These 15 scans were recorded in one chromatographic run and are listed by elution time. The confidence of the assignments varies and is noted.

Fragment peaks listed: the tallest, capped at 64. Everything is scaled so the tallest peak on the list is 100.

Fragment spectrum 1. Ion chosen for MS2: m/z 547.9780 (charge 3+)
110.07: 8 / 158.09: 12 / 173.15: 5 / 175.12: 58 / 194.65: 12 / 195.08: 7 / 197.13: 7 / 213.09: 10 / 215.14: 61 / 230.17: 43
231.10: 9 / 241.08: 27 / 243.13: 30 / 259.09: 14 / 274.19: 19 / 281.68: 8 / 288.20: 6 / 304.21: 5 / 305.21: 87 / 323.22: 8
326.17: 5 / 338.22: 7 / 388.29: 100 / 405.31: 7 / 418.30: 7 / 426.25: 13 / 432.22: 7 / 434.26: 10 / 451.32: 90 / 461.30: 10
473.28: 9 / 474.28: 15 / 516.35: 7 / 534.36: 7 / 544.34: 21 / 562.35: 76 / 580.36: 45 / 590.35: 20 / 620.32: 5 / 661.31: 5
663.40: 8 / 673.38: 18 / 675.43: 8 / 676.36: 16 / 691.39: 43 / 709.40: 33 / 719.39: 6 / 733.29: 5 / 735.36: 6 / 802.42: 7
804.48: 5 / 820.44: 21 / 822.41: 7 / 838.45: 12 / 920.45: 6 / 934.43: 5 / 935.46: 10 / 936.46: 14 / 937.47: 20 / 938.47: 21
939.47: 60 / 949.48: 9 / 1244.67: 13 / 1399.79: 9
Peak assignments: 215.14 a2, 243.13 b2, 281.68 y2-H2O²⁺, 305.21 intact tag, 338.22 b3²⁺, 451.32 y1, 562.35 y2-H2O, 580.36 y2, 675.43 b3, 691.39 y3-H2O, 709.40 y3, 804.48 b4, 820.44 y4-H2O, 838.45 y4, 949.48 y5-H2O, 1399.79 y6
Best candidate: IEK[+304.2071]EEEEK[+304.2071]
Confidence: almost certain

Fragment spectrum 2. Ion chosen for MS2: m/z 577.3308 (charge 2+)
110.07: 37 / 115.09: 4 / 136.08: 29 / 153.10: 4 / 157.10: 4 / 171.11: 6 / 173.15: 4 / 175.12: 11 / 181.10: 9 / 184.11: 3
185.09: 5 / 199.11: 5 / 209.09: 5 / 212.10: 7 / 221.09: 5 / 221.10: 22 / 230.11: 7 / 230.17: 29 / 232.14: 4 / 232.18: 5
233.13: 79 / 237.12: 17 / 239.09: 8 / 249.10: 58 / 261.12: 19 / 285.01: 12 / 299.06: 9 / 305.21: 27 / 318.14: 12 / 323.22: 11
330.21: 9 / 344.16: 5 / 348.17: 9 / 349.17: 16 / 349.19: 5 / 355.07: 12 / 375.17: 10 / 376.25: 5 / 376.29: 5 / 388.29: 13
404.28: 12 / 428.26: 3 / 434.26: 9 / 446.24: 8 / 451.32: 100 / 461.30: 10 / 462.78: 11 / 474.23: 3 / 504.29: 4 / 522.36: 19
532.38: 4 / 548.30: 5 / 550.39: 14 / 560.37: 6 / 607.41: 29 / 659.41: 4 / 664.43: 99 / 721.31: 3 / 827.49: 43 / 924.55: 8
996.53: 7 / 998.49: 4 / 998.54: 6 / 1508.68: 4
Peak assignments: 136.08 Y immonium, 212.10 b3-H2O, 230.11 b3, 305.21 intact tag, 318.14 internal-PYG, 375.17 internal-PYGG, 451.32 y1, 462.78 y6²⁺, 474.23 internal-PYGGV, 504.29 y7-H2O²⁺, 532.38 y2-H2O, 550.39 y2, 607.41 y3, 664.43 y4, 827.49 y5, 924.55 y6
Best candidate: GATPYGGVK[+304.2071]
Confidence: almost certain

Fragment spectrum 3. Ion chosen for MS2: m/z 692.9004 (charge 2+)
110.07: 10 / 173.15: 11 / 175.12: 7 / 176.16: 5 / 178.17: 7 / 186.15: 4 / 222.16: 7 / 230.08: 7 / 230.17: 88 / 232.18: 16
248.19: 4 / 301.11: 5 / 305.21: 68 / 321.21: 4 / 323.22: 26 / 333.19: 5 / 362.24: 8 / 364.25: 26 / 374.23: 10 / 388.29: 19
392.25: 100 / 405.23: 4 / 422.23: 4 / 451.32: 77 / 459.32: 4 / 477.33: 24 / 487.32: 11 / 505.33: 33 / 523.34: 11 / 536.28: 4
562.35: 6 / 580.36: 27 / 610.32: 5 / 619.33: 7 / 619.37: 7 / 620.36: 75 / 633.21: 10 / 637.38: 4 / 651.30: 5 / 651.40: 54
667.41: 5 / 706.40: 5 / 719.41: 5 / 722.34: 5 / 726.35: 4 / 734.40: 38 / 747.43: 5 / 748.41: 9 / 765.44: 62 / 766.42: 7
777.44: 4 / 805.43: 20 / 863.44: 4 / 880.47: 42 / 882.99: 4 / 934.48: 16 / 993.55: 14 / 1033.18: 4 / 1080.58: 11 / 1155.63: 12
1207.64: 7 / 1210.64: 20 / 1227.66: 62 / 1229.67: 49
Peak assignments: 230.08 internal-N[+0.9840]N, 301.11 internal-N[+0.9840]NA, 305.21 intact tag, 364.25 a1, 392.25 b1, 451.32 y1, 477.33 a2, 487.32 b2-H2O, 505.33 b2, 562.35 y2-H2O, 580.36 y2, 620.36 b3, 651.40 y3, 706.40 a4, 734.40 b4, 747.43 y4-H2O, 748.41 y4-NH3, 765.44 y4, 777.44 a5, 805.43 b5, 863.44 y5-NH3, 880.47 y5, 934.48 b6, 993.55 y6
Best candidate: [+304.2071]-SIN[+0.9840]NAEK[+304.2071]
Confidence: highly likely
Close rivals: [+304.2071]-SINN[+0.9840]AEK[+304.2071] (less likely)
Positional isomers that this scan does not fully resolve.

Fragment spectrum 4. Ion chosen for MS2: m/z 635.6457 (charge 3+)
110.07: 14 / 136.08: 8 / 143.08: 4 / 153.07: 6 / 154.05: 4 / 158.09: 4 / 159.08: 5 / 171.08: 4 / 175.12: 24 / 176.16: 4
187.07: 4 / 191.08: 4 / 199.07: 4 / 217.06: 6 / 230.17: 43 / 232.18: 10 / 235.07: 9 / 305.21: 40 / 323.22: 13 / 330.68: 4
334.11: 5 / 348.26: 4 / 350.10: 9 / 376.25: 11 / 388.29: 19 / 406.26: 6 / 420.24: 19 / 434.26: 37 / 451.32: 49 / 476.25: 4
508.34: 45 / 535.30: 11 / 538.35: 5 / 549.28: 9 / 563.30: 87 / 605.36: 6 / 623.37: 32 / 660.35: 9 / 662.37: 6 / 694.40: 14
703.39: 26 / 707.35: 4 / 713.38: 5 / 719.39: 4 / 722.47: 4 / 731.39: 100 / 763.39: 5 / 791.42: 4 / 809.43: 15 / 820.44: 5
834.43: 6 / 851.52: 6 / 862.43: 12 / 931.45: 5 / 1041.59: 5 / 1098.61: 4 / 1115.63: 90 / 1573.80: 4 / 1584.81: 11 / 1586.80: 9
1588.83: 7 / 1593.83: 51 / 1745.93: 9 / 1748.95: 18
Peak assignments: 159.08 internal-DA-CO, 187.07 internal-DA, 217.06 internal-SM[+15.9949]-H2O, 235.07 internal-SM[+15.9949], 305.21 intact tag, 334.11 internal-M[+15.9949]DA, 350.10 internal-SM[+15.9949]D, 406.26 a1, 434.26 b1, 451.32 y1, 508.34 y2, 535.30 a2, 563.30 b2, 605.36 y3-H2O, 623.37 y3, 660.35 b3, 694.40 y4, 703.39 a4, 713.38 b4-H2O, 731.39 b4, 791.42 y5-H2O, 809.43 y5, 834.43 a5, 862.43 b5, 931.45 b6-H2O
Best candidate: [+304.2071]-EEPAMSM[+15.9949]DAN[+0.9840]GK[+304.2071]
Confidence: almost certain

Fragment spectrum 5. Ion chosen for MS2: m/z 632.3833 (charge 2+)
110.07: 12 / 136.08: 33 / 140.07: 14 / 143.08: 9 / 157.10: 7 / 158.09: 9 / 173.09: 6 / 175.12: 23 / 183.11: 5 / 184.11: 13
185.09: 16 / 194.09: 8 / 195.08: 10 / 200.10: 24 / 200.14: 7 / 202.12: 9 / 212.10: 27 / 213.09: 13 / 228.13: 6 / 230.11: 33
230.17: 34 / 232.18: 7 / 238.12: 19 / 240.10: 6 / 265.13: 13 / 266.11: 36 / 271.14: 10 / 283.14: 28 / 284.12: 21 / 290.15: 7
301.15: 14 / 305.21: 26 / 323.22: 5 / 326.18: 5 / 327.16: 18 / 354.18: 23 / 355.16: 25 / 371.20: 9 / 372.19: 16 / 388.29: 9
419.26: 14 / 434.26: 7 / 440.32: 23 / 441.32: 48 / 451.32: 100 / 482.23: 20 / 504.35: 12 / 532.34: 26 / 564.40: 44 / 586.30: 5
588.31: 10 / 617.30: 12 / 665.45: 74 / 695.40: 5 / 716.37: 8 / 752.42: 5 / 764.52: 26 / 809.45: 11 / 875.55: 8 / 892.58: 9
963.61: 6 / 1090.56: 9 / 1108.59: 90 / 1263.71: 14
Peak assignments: 143.08 internal-AA, 173.09 internal-TA, 200.10 internal-AQ, 200.14 internal-QV-CO, 202.12 a2, 212.10 b2-H2O, 213.09 b2-NH3, 228.13 internal-QV, 230.11 b2, 271.14 internal-AAQ, 283.14 b3-H2O, 284.12 b3-NH3, 301.15 b3, 305.21 intact tag, 354.18 b4-H2O, 355.16 b4-NH3, 372.19 b4, 451.32 y1, 482.23 b5-H2O, 564.40 y2, 665.45 y3, 764.52 y4, 875.55 y5-NH3, 892.58 y5, 963.61 y6
Best candidate: QTAAQVTLK[+304.2071]
Confidence: almost certain

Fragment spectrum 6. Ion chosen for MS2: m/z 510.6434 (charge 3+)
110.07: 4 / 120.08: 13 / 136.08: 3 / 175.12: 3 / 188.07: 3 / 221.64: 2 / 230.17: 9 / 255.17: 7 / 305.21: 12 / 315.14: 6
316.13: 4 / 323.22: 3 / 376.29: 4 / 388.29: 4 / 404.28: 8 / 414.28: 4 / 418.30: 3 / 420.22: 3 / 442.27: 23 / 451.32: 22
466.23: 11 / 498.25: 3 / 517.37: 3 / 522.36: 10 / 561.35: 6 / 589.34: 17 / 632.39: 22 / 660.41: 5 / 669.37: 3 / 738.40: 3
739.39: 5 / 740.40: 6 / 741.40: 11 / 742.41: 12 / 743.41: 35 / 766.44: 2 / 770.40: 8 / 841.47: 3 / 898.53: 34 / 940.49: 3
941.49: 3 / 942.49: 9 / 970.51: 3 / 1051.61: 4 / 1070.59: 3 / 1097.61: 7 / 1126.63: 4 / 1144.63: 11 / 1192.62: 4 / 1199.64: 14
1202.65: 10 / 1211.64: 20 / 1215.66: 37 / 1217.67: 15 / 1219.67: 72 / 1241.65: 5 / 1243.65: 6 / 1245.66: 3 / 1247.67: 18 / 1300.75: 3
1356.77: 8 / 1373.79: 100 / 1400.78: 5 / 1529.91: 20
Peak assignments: no assignments
Best candidate: no reliable match

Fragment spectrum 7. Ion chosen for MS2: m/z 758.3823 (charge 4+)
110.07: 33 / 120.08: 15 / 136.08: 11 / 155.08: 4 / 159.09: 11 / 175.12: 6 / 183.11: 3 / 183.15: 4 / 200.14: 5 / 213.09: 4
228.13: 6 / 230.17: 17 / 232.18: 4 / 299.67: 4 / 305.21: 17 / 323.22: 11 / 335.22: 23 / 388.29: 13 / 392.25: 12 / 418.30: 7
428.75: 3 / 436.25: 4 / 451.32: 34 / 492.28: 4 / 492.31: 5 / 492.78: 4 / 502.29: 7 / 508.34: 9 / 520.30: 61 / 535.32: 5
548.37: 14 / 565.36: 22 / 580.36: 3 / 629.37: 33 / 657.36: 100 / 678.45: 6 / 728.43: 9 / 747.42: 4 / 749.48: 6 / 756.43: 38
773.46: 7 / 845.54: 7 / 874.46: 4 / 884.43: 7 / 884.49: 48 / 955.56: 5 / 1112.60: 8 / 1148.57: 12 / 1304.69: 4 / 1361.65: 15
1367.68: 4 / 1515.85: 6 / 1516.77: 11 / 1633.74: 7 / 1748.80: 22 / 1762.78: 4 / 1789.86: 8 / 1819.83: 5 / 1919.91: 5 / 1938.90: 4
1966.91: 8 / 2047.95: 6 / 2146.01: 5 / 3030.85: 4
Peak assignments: 110.07 H immonium, 120.08 F immonium, 159.09 W immonium, 200.14 internal-VQ-CO, 213.09 internal-PD, 228.13 internal-VQ, 305.21 intact tag, 392.25 b1, 451.32 y1, 492.28 b6²⁺, 492.31 a2, 492.78 b6²⁺ iso1, 502.29 b2-H2O, 508.34 y2, 520.30 b2, 565.36 y3, 629.37 a3, 657.36 b3, 678.45 y4, 728.43 a4, 749.48 y5, 756.43 b4, 884.49 b5, 1112.60 b7, 1367.68 b10-H2O, 1748.80 b13, 1789.86 y14, 1819.83 b14, 1938.90 a15, 1966.91 b15, 2047.95 y16
Best candidate: [+304.2071]-SQHVQVEEGSEPDAFWEALGGK[+304.2071] with a sodium ion in place of a proton (+21.982 Da) (unlocalised)
Confidence: highly likely

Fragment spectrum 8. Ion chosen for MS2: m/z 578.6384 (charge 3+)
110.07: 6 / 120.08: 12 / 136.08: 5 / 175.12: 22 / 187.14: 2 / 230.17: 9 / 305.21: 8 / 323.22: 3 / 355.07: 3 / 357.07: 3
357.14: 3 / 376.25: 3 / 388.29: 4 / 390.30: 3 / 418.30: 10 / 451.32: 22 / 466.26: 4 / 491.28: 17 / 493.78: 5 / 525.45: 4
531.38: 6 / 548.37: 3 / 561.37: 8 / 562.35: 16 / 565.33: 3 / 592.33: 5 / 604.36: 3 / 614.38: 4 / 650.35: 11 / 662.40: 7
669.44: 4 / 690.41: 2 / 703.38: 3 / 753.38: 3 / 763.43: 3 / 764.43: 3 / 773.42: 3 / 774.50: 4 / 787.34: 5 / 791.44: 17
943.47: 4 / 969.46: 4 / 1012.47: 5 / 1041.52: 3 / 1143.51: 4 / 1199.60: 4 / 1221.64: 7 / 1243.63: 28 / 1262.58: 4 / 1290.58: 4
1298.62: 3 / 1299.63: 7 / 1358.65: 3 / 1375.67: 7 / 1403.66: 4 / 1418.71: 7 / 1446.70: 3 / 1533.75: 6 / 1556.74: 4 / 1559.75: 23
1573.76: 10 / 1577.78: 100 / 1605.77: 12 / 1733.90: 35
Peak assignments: 120.08 F immonium, 175.12 y1, 305.21 intact tag, 376.25 b1, 491.28 b2, 592.33 b3, 662.40 y5, 791.44 y6, 943.47 b6, 1012.47 y8-NH3, 1243.63 y10, 1299.63 b9, 1358.65 y11, 1418.71 a10, 1446.70 b10, 1733.90 precursor
Best candidate: [+304.2071]-ADTLTDEINFLR plus a sodium ion in place of a proton (+21.982 Da), site not determined
Confidence: highly likely

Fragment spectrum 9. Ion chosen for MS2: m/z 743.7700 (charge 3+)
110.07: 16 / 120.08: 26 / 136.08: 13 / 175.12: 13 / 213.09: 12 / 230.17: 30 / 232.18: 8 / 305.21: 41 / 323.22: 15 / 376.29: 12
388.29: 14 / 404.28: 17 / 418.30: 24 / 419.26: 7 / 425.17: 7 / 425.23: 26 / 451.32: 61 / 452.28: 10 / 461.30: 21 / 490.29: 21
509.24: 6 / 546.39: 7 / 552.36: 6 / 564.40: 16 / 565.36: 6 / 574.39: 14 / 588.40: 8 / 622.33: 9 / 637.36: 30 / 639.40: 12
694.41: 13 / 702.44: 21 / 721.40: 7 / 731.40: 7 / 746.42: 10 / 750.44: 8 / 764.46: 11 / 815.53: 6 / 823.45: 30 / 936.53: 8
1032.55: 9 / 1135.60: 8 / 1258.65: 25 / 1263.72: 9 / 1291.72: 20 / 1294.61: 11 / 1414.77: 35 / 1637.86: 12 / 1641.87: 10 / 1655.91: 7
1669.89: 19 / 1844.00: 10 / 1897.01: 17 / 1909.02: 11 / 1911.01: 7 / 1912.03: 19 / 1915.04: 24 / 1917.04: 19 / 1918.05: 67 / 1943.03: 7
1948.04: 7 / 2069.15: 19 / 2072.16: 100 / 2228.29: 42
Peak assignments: 305.21 intact tag, 376.29 a1, 404.28 b1, 451.32 y1, 452.28 internal-IQLP, 461.30 b2, 546.39 a3, 552.36 y2, 574.39 b3, 639.40 y3, 702.44 b4, 815.53 b5, 1263.72 a9, 1291.72 b9, 1414.77 y10, 1655.91 y12
Best candidate: [+304.2071]-VGIQLPEVELSVSTK[+304.2071] + a sodium ion in place of a proton (+21.982 Da) (site open)
Confidence: highly likely

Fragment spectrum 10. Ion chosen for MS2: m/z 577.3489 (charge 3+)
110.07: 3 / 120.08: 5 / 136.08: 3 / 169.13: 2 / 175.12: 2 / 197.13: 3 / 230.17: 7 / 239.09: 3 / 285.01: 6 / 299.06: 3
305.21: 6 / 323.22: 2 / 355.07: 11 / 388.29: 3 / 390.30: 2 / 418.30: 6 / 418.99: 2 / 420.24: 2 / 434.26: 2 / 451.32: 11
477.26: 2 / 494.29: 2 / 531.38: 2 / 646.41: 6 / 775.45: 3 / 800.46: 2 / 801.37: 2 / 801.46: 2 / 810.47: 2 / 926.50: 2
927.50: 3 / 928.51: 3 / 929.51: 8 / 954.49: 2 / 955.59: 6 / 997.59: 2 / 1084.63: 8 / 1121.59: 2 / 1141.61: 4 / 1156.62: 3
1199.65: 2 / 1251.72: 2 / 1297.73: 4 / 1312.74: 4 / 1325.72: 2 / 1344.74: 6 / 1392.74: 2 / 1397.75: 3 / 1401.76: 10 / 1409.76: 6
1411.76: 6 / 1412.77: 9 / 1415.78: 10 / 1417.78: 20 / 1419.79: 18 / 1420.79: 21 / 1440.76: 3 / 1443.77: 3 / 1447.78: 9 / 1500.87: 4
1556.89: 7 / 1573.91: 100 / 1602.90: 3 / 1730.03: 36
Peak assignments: no assignments
Best candidate: no reliable match

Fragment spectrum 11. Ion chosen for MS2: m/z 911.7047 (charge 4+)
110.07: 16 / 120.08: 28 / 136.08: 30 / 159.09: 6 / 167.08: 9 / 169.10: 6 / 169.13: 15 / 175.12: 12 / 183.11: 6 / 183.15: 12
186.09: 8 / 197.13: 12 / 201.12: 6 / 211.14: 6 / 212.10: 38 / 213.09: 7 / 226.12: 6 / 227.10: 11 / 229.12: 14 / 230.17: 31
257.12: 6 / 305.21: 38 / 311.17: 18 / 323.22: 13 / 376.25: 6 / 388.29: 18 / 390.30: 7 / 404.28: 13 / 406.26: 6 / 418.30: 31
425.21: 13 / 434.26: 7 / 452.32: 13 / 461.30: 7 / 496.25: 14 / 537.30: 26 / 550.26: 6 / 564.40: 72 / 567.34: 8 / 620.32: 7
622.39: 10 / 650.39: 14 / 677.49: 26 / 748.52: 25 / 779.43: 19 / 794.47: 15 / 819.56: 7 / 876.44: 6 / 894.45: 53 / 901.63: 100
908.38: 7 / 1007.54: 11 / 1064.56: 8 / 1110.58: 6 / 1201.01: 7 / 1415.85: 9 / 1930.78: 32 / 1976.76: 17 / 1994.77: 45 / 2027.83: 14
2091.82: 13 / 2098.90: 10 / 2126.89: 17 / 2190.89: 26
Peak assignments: 257.12 internal-NAA, 305.21 intact tag, 311.17 internal-PNV, 406.26 b1, 425.21 internal-PNVN, 496.25 internal-PNVNA, 537.30 b2, 564.40 y2, 622.39 y9²⁺, 650.39 b3, 677.49 y3, 748.52 y4, 779.43 b4, 819.56 y5, 876.44 b5-H2O, 894.45 b5, 1007.54 b6, 1064.56 b7, 1930.78 b15-CH4SO, 1976.76 b15-H2O, 1994.77 b15, 2027.83 b16-CH4SO, 2091.82 b16, 2126.89 b17-CH4SO, 2190.89 b17
Best candidate: [+304.2071]-TMLEDLGM[+15.9949]DDEGDDDPVPLPNVNAAILK[+304.2071] with a sodium ion in place of a proton (+21.982 Da) (unlocalised)
Confidence: more likely than not
Close rivals: [+304.2071]-TMLEDLGMDDEGDDDP[+15.9949]VPLPNVNAAILK[+304.2071], carrying a sodium ion in place of a proton (+21.982 Da) at an undetermined site (less likely)
Positional isomers that this scan does not fully resolve.

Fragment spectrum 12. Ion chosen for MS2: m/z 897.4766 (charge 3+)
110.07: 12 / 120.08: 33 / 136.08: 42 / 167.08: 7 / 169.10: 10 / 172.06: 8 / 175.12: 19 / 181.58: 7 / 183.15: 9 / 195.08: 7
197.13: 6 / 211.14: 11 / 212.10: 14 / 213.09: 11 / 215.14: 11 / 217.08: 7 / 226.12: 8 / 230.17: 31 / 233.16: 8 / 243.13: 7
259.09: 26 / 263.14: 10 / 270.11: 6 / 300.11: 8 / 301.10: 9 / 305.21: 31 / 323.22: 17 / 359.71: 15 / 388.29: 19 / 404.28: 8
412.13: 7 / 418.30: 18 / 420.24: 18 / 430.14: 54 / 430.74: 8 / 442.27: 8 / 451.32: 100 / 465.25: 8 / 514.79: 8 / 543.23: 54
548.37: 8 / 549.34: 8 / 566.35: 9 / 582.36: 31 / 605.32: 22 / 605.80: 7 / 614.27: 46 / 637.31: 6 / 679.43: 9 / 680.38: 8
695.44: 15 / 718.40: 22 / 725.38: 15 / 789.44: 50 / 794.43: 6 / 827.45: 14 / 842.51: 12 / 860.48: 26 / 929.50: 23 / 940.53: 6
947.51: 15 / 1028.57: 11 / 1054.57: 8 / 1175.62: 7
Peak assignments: 120.08 F immonium, 305.21 intact tag, 420.24 b1, 451.32 y1, 582.36 y2, 605.32 b3, 695.44 y3, 718.40 b4, 789.44 b5, 842.51 y4, 860.48 b6, 929.50 b7-H2O, 947.51 b7, 1028.57 b8-H2O, 1175.62 b9
Best candidate: [+304.2071]-N[+0.9840]GQLAASVETAGDSELFLMK[+304.2071]
Confidence: almost certain

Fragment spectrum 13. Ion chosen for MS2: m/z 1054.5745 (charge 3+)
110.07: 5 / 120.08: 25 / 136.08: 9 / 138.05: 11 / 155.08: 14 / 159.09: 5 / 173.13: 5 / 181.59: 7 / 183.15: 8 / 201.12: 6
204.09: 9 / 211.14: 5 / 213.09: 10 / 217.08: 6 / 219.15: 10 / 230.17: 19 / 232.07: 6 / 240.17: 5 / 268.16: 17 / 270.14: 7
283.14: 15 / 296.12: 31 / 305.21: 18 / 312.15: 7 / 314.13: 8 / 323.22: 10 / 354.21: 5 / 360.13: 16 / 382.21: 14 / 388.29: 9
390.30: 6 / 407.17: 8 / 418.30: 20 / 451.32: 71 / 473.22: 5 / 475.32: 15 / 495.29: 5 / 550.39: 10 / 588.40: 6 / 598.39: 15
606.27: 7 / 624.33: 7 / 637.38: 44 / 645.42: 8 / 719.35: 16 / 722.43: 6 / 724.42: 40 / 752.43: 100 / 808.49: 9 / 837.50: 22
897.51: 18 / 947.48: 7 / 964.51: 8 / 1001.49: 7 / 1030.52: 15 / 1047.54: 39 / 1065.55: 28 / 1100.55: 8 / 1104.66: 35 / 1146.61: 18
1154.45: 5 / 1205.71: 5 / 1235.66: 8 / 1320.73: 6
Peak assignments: 120.08 F immonium, 219.15 a2, 268.16 internal-PGI, 283.14 internal-PNA, 296.12 internal-DTP-H2O, 305.21 intact tag, 314.13 internal-DTP, 360.13 internal-C[+57.0215]AQ, 382.21 internal-PNAV, 407.17 b3, 451.32 y1, 473.22 internal-C[+57.0215]AQL, 495.29 internal-PNAVL, 606.27 b5, 624.33 internal-PNAVLE, 637.38 y3, 719.35 b6, 724.42 y4, 837.50 y5, 1001.49 b9, 1100.55 b10, 1104.66 y8, 1205.71 y9, 1320.73 y10
Best candidate: FVC[+57.0215]AQLPNAVLESISVIDTPGILSGEK[+304.2071]
Confidence: highly likely

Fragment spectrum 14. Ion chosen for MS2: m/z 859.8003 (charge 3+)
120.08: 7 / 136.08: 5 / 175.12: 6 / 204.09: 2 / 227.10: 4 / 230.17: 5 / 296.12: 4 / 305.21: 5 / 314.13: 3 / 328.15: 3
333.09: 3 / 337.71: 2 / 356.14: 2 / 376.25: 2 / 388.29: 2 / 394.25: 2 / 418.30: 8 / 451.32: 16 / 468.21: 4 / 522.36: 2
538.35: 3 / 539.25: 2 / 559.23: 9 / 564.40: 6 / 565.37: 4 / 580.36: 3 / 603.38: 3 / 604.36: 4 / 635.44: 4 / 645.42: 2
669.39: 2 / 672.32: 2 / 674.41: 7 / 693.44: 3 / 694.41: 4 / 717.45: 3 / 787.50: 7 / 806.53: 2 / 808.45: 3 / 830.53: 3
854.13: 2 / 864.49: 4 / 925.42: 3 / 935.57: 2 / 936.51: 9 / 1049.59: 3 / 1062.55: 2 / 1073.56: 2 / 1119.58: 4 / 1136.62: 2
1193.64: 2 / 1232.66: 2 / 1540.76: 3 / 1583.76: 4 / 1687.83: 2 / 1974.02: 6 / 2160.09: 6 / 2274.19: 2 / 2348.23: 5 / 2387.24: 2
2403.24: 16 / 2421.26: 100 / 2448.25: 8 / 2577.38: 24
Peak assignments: 120.08 F immonium, 175.12 y1, 305.21 intact tag, 418.30 b1, 604.36 b3, 717.45 b4, 830.53 b5, 854.13 precursor-NH3³⁺, 1583.76 y16-NH3, 1974.02 y19, 2160.09 y21, 2577.38 precursor
Best candidate: [+304.2071]-LGELLFPSSLAGETLGSFSGLR and a sodium ion in place of a proton (+21.982 Da), position not fixed by the fragments
Confidence: about even

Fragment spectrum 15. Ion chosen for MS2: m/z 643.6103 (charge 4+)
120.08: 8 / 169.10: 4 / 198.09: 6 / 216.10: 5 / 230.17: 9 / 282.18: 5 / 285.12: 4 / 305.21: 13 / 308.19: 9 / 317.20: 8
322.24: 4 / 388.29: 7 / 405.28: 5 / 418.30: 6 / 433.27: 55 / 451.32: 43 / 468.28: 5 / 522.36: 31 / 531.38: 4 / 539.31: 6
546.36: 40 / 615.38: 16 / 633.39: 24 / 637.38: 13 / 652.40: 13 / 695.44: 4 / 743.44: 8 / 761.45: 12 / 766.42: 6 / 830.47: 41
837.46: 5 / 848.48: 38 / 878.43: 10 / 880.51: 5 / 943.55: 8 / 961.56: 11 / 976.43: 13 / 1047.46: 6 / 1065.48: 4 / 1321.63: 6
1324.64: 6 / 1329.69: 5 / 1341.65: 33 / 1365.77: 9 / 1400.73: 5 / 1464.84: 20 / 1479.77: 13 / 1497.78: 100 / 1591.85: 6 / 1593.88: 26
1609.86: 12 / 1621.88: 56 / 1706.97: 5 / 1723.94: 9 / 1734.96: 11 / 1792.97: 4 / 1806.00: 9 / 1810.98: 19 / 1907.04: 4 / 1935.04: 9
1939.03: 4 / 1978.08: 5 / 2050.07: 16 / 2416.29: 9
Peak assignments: 169.10 internal-PA, 198.09 internal-SQ-H2O, 216.10 internal-SQ, 282.18 internal-LPA, 305.21 intact tag, 405.28 a1, 433.27 b1, 451.32 y1, 522.36 y2, 546.36 b2, 615.38 b3-H2O, 633.39 b3, 637.38 y3, 743.44 b4-H2O, 761.45 b4, 766.42 y4, 830.47 b5-H2O, 837.46 y5, 848.48 b5, 943.55 b6-H2O, 961.56 b6, 1329.69 y9, 1400.73 y10, 1479.77 y11-H2O, 1497.78 y11, 1593.88 a12, 1621.88 b12, 1706.97 a13, 1723.94 y13, 1734.96 b13, 1792.97 y14-H2O, 1806.00 b14, 1810.98 y14, 1907.04 a15, 1935.04 b15, 1939.03 y15, 2050.07 b16
Best candidate: [+304.2071]-QLSQSLLPAIVELAEDAK[+304.2071] with a calcium ion in place of two protons (+37.947 Da); the site is not settled
Confidence: highly likely

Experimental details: The origin of the sample is Mus musculus. Experimental condition: material: chondrocytes; extract: total protein (unenriched); fraction: 10. The enzyme used for digestion was trypsin. Spectra were acquired on Orbitrap Fusion Lumos.